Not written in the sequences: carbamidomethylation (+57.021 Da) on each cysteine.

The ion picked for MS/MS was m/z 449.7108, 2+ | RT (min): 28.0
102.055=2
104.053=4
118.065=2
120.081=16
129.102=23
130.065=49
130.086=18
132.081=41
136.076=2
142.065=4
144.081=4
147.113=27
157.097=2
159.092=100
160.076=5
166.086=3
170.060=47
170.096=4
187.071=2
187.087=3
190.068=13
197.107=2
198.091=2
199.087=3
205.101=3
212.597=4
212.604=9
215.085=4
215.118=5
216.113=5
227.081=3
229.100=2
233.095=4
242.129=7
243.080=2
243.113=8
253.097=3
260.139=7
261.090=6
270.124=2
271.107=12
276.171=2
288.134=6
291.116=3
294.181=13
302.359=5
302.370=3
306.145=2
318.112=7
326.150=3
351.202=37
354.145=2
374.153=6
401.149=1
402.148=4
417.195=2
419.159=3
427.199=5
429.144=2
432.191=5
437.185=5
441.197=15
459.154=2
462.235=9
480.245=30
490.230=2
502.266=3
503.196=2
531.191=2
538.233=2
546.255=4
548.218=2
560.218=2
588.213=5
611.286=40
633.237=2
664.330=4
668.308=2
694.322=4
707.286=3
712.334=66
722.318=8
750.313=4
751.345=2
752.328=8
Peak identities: 147.113: y1+, 294.181: y2+, 351.202: y3+, 480.245: y4+, 611.286: y5+, 306.145: y5++, 712.334: y6+, 288.134: b2+, 548.218: b4+, 129.102: y1-H2O+, 130.086: y1-NH3+, 276.171: y2-H2O+, 462.235: y4-H2O+, 694.322: y6-H2O+, 270.124: b2-H2O+, 260.139: a2+, 441.197: precursor-NH3++, 187.071: int(EG), 205.101: int(TM-CO), 215.085: int(TM-H2O), 233.095: int(TM), 243.080: int(ME-H2O), 261.090: int(ME), 318.112: int(MEG), 419.159: int(TMEG), 102.055: immonium E, 104.053: immonium M, 120.081: immonium F, 159.092: immonium W
Interpretation: WTMEGFK
Conf.: confident
Calculated mass: 897.4055 Da
Cleavages seen: 6 of 6
Observed mass: 897.407 Da

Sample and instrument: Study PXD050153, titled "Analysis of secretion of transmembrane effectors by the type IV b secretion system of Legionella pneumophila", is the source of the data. Source organism: Legionella pneumophila. Sucrose gradient membrane fractionation into 12 fractions, optional 8 M urea extraction, SDS-PAGE, in-gel trypsin/chymotrypsin digestion; Easy-nLC 1200 reversed phase 57 or 87 min gradient, Q Exactive HF data-dependent HCD. The proteins underwent trypsin digestion. The data were collected using HCD fragmentation.